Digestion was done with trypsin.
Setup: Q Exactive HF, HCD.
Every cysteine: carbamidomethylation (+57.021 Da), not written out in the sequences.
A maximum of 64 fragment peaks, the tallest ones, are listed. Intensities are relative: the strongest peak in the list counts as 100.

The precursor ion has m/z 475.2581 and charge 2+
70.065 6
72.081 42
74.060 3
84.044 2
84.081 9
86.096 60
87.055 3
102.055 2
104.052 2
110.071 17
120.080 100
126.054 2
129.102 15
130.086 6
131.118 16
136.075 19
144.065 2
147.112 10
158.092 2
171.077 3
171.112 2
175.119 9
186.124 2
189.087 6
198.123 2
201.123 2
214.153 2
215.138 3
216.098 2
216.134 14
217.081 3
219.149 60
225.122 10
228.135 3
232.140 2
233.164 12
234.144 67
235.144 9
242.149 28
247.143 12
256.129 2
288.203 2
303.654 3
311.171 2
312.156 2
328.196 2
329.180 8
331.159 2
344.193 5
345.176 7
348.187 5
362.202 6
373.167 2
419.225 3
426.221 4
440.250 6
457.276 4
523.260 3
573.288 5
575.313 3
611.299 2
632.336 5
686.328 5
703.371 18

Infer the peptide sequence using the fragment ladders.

The 2+ precursor ion, m/z 475.2581, has neutral mass 948.502 Da.

y ions read from the C-terminal end; the starting point is water plus a proton (19.018):
y1 147.112: +128.094 = K
y2 234.144: +87.032 = S
y3 348.187: +114.043 = N
y4 419.225: +71.038 = A
y? 575.313: +156.088 = a mass that would fit R, or G + V
y? 632.336: +57.023 = G
y? 703.371: +71.035 = A
What is left from the last y ion to MH+: 246.14 = a mass that would fit F + V

From these steps alone: {246.14}AG{156.088}ANSK.

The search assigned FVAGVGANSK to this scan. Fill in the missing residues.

FV accounts for the 246.14 gap (calc. 246.137).
VG accounts for the 156.088 gap (calc. 156.090).
The whole peptide comes to 948.503 Da, against 948.502 measured.

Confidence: confident
Fragment matches:
72.081,immonium V
84.081,immonium K-17
87.055,immonium N
120.080,immonium F
129.102,y1-18
130.086,y1-17
147.112,y1
171.112,internal VA
216.134,y2-18
219.149,a2
228.135,internal VAG
234.144,y2
247.143,b2
331.159,y3-17
348.187,y3
419.225,y4
575.313,y6
632.336,y7
703.371,y8